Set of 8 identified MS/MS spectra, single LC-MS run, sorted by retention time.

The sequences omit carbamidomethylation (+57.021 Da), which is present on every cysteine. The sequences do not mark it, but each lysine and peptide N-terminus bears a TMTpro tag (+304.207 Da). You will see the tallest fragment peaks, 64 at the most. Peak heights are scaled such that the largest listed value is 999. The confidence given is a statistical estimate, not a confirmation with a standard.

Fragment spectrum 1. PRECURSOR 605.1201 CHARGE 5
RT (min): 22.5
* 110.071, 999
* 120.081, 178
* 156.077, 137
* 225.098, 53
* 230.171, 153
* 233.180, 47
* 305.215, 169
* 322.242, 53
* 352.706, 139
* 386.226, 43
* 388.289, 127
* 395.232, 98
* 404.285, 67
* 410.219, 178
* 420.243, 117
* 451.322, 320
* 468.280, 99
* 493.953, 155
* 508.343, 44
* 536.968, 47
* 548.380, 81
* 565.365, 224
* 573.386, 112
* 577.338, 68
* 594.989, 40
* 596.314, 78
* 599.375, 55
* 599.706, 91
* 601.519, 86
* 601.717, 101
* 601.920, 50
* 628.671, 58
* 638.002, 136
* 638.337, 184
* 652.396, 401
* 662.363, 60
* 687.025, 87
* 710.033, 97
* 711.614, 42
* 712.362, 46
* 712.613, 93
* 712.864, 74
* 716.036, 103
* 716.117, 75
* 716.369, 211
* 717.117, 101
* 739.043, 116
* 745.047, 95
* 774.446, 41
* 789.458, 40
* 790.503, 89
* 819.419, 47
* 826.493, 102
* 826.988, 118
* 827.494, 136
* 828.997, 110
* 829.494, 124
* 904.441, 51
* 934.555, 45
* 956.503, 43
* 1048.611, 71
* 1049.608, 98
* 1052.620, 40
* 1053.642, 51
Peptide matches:
- RQDDIKDESSEFSSHSNK | high
Molecular formula: C109[13C]21H208N30[15N]6O45 | Backbone bonds with an ion: 12 of 17 | Protein match: PAX3- and PAX7-binding protein 1 (PAXBP1, Q9Y5B6)
Peak labels: 110.071 (imm(H)), 120.081 (imm(F)), 225.098 (int. SH), 305.215 (intact tag), 352.706 (b3^2), 386.226 (y4-H2O^2), 395.232 (y4^2), 410.219 (b4^2), 451.322 (y1), 493.953 (b7^3), 536.968 (b8^3), 565.365 (y2), 594.989 (b10^3), 601.519 (p-H2O^5), 601.717 (p-NH3^5), 601.920 (p-NH3^5 M+1), 638.002 (b11^3), 638.337 (b11^3 M+1), 652.396 (y3), 687.025 (b12^3), 716.036 (b13^3), 716.369 (b13^3 M+1), 745.047 (b14^3), 789.458 (y4), 956.503 (b11^2)

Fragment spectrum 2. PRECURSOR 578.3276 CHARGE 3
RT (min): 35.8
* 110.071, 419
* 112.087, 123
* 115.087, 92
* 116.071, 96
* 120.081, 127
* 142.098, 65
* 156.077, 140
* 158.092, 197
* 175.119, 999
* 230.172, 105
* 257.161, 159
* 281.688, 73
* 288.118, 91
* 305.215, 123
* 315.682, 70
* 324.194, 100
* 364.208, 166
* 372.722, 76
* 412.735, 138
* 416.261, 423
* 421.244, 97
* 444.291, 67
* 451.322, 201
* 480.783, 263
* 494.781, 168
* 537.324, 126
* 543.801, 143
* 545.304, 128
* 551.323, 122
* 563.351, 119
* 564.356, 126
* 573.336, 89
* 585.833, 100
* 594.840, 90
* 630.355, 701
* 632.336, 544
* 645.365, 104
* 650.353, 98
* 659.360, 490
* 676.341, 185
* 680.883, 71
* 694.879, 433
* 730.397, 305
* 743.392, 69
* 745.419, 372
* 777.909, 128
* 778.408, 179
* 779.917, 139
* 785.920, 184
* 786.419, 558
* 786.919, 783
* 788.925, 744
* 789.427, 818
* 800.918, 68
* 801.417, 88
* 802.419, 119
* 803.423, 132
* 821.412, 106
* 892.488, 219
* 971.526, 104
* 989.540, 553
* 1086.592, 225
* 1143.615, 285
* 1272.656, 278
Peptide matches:
- REGPPFISEAAVR | high
Molecular formula: C71[13C]7H126N20[15N]2O22 | Backbone bonds with an ion: 12 of 12 | Protein match: ER membrane protein complex subunit 6 (EMC6, Q9BV81)
Peak labels: 112.087 (imm(R-NH3)), 120.081 (imm(F)), 158.092 (y1-NH3), 175.119 (y1), 257.161 (y2-NH3), 288.118 (int. SEA), 305.215 (intact tag), 315.682 (b3-NH3^2), 324.194 (b3^2), 364.208 (b4-NH3^2), 372.722 (b4^2), 412.735 (b5-NH3^2), 416.261 (y4), 421.244 (b5^2), 494.781 (b6^2), 543.801 (y10^2), 545.304 (y5), 551.323 (b7^2), 573.336 (b2-NH3), 585.833 (b8-H2O^2), 594.840 (b8^2), 630.355 (b3-NH3), 632.336 (y6), 650.353 (b9-H2O^2), 659.360 (b9^2), 694.879 (b10^2), 730.397 (b11^2), 745.419 (y7), 892.488 (y8), 971.526 (b6-NH3), 989.540 (y9), 1086.592 (y10), 1143.615 (y11), 1272.656 (y12)

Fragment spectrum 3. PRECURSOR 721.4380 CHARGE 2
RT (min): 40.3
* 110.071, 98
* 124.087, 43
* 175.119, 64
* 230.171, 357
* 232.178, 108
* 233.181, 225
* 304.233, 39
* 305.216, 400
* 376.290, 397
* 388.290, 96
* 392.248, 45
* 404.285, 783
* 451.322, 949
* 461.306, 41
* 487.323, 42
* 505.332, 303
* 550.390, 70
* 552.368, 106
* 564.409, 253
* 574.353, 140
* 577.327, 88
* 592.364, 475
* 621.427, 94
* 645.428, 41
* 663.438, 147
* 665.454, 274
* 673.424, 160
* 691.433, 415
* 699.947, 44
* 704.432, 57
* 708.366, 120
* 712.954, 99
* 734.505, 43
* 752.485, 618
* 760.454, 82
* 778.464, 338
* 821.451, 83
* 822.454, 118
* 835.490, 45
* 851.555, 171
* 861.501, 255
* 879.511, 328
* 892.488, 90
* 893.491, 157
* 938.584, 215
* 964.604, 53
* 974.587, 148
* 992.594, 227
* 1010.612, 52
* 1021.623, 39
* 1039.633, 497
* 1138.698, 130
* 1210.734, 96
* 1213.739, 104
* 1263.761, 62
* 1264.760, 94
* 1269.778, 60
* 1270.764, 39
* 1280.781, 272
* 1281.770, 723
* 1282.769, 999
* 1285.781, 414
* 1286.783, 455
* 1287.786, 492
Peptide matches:
- SNAMLAVK | fairly high
Molecular formula: C51[13C]14H114N12[15N]4O17S | Backbone bonds with an ion: 6 of 7 | Protein match: Kelch domain-containing protein 4 (KLHDC4, Q8TBB5)
Peak labels: 305.216 (intact tag), 392.248 (b1), 451.322 (y1), 550.390 (y2), 577.327 (b3), 621.427 (y3), 708.366 (b4), 734.505 (y4), 821.451 (b5), 892.488 (b6)

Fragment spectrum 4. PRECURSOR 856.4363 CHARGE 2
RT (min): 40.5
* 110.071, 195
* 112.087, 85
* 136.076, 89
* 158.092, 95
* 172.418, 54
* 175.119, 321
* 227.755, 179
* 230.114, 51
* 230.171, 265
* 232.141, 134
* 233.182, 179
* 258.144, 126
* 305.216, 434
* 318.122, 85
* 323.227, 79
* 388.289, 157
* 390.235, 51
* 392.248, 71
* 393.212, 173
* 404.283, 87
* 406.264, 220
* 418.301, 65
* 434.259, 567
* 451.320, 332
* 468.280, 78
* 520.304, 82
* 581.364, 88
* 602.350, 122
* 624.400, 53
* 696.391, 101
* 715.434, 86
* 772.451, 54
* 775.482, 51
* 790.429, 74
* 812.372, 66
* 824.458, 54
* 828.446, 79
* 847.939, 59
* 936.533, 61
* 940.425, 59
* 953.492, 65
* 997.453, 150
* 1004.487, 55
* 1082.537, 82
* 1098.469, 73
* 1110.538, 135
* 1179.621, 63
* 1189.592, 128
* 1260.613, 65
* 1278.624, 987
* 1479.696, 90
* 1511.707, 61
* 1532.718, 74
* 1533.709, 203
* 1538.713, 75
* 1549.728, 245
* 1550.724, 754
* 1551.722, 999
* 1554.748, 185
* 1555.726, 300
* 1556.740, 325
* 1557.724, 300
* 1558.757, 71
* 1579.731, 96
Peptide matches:
- EPALGQGSFSVCR | fairly high
Molecular formula: C67[13C]7H119N19[15N]2O23S | Backbone bonds with an ion: 6 of 12 | Protein match: Ribosomal protein S6 kinase alpha-4 (RPS6KA4, O75676)
Peak labels: 112.087 (imm(R-NH3)), 158.092 (y1-NH3), 175.119 (y1), 305.216 (intact tag), 318.122 (y2-NH3), 406.264 (a1), 434.259 (b1), 602.350 (b3), 715.434 (b4), 772.451 (b5), 812.372 (y7), 940.425 (y8), 997.453 (y9), 1110.538 (y10), 1260.613 (y12-H2O), 1278.624 (y12)

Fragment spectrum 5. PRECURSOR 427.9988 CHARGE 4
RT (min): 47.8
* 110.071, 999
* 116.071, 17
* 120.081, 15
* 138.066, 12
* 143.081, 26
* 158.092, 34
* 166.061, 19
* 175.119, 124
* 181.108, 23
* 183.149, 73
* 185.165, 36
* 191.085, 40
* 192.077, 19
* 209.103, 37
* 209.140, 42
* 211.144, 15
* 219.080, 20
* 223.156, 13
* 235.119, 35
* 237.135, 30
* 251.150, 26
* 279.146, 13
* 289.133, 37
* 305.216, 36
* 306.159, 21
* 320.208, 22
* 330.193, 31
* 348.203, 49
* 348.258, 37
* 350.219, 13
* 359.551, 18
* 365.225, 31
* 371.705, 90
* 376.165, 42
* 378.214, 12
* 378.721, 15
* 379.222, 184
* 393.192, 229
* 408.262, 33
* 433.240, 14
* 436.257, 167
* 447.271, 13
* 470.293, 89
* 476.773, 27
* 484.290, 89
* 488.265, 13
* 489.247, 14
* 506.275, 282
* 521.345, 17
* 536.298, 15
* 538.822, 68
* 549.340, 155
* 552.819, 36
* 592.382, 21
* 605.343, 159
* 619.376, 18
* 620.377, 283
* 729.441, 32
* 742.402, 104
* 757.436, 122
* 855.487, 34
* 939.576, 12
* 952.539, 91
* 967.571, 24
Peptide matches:
- MLAHPLHVISMR | high
Molecular formula: C70[13C]7H130N20[15N]2O17S2 | Backbone bonds with an ion: 11 of 11 | Protein match: Mitochondrial carrier homolog 1 (MTCH1, Q9NZJ7)
Peak labels: 110.071 (imm(H)), 158.092 (y1-NH3), 175.119 (y1), 181.108 (int. AH-CO), 183.149 (int. PL-CO), 191.085 (int. SM-CO), 209.103 (int. AH), 209.140 (int. HV-CO), 211.144 (int. PL), 219.080 (int. SM), 223.156 (int. LH-CO), 235.119 (int. HP), 237.135 (int. HV), 251.150 (int. LH), 289.133 (y2-NH3), 305.216 (intact tag), 306.159 (y2), 348.203 (int. HPL), 350.219 (int. LHV), 371.705 (y6^2), 376.165 (y3-NH3), 379.222 (b4^2), 393.192 (y3), 408.262 (a1), 436.257 (b1), 447.271 (int. PLHV), 476.773 (y8^2), 484.290 (b6^2), 488.265 (y4-H2O), 489.247 (y4-NH3), 506.275 (y4), 521.345 (a2), 536.298 (y9-H2O^2), 549.340 (b2), 552.819 (b7^2), 592.382 (a3), 605.343 (y5), 620.377 (b3), 729.441 (a4), 742.402 (y6), 757.436 (b4), 855.487 (y7), 939.576 (a6), 952.539 (y8), 967.571 (b6)

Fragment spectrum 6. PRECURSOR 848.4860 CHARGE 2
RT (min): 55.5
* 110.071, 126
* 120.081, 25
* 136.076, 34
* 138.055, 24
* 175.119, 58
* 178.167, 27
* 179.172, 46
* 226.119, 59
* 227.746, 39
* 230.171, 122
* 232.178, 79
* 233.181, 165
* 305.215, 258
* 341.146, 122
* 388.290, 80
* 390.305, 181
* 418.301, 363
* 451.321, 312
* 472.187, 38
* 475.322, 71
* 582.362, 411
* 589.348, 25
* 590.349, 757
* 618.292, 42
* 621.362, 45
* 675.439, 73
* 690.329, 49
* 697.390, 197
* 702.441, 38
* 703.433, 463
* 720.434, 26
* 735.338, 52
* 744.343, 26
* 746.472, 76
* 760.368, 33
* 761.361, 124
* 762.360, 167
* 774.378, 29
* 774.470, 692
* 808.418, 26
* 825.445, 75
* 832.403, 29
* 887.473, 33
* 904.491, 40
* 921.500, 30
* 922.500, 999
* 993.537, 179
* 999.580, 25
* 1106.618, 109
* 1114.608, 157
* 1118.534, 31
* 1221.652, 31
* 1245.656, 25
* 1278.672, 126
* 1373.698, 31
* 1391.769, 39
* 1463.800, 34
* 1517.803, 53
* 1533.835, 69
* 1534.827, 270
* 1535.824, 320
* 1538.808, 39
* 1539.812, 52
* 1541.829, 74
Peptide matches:
- IGDLAPQDMK | high
Molecular formula: C62[13C]14H128N14[15N]4O22S | Backbone bonds with an ion: 9 of 9 | Protein match: Rho GTPase-activating protein 18 (ARHGAP18, Q8N392)
Peak labels: 226.119 (int. PQ), 305.215 (intact tag), 341.146 (int. PQD), 390.305 (a1), 418.301 (b1), 451.321 (y1), 472.187 (int. PQDM), 475.322 (b2), 582.362 (y2), 590.349 (b3), 675.439 (a4), 697.390 (y3), 703.433 (b4), 746.472 (a5), 774.470 (b5), 808.418 (y4-NH3), 825.445 (y4), 904.491 (y5-H2O), 922.500 (y5), 993.537 (y6), 999.580 (b7), 1106.618 (y7), 1114.608 (b8), 1221.652 (y8), 1245.656 (b9), 1278.672 (y9)

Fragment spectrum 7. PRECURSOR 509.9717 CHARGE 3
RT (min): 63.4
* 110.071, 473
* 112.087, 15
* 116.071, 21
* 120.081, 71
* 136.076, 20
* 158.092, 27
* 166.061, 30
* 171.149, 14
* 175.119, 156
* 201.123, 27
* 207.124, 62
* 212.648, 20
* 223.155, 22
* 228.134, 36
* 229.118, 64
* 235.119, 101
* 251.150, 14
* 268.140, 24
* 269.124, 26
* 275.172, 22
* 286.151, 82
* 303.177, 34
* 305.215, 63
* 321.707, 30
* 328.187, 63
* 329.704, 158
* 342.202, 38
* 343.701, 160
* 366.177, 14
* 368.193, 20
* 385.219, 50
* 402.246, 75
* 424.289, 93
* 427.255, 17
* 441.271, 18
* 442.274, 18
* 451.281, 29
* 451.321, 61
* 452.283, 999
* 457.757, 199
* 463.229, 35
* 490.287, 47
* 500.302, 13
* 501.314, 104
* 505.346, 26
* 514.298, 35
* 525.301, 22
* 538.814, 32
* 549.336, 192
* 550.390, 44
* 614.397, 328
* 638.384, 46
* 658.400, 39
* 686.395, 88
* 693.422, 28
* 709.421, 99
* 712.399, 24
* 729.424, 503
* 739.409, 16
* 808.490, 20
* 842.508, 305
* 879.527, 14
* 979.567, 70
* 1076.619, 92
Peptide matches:
- FPHIDLVVQR | high
Molecular formula: C65[13C]7H115N17[15N]2O17 | Backbone bonds with an ion: 9 of 9 | Protein match: Protein Niban 1 (NIBAN1, Q9BZQ8)
Peak labels: 110.071 (imm(H)), 112.087 (imm(R-NH3)), 120.081 (imm(F)), 158.092 (y1-NH3), 175.119 (y1), 201.123 (int. ID-CO), 207.124 (int. PH-CO), 223.155 (int. HI-CO), 228.134 (int. VQ), 229.118 (int. ID), 235.119 (int. PH), 251.150 (int. HI), 286.151 (y2-NH3), 303.177 (y2), 305.215 (intact tag), 328.187 (int. DLV), 342.202 (int. IDL), 343.701 (b3^2), 366.177 (int. HID), 385.219 (y3-NH3), 402.246 (y3), 424.289 (a1), 427.255 (int. DLVV), 441.271 (int. IDLV), 452.283 (b1), 457.757 (b5^2), 463.229 (int. PHID), 490.287 (y8^2), 501.314 (y4), 514.298 (b6^2), 538.814 (y9^2), 549.336 (b2), 614.397 (y5), 658.400 (a3), 686.395 (b3), 712.399 (y6-NH3), 729.424 (y6), 842.508 (y7), 979.567 (y8), 1076.619 (y9)

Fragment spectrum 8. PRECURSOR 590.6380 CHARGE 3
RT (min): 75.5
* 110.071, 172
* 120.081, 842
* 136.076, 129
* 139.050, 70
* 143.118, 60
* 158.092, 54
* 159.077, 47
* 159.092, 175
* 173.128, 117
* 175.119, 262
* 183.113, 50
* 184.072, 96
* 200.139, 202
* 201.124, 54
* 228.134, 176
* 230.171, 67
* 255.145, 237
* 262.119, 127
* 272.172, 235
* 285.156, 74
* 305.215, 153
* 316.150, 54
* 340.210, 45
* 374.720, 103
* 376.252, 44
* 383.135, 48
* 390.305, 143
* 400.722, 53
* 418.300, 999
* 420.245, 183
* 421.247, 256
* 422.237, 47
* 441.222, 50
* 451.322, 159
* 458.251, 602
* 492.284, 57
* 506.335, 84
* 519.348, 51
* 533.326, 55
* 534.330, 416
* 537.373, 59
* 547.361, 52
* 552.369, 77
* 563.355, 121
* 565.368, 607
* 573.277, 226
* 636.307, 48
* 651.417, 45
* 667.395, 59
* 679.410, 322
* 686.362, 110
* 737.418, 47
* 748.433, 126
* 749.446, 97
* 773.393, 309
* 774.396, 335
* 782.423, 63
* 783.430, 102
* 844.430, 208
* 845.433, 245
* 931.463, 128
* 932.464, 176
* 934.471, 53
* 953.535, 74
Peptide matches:
- LFNCSASLDWPR | high
Molecular formula: C73[13C]7H121N19[15N]2O22S | Backbone bonds with an ion: 11 of 11 | Protein match: Ribosomal biogenesis protein LAS1L (LAS1L, Q9Y4W2)
Peak labels: 120.081 (imm(F)), 158.092 (y1-NH3), 159.077 (int. SA), 159.092 (imm(W)), 173.128 (int. SL-CO), 175.119 (y1), 183.113 (int. SL-H2O), 201.124 (int. SL), 255.145 (y2-NH3), 262.119 (int. FN), 272.172 (y2), 305.215 (intact tag), 316.150 (int. SLD), 390.305 (a1), 418.300 (b1), 441.222 (y3-NH3), 458.251 (y3), 537.373 (a2), 547.361 (b2-H2O), 565.368 (b2), 573.277 (y4), 651.417 (a3), 679.410 (b3), 686.362 (y5), 773.393 (y6), 844.430 (y7), 931.463 (y8)

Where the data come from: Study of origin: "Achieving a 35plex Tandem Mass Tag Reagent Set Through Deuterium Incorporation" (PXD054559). The sample was prepared from Homo sapiens. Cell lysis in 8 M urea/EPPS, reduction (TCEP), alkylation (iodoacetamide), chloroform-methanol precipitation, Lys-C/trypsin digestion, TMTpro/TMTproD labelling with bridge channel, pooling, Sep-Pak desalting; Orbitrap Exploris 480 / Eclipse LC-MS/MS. Sample details: material: cells. The digestion used trypsin. Fragmented by HCD.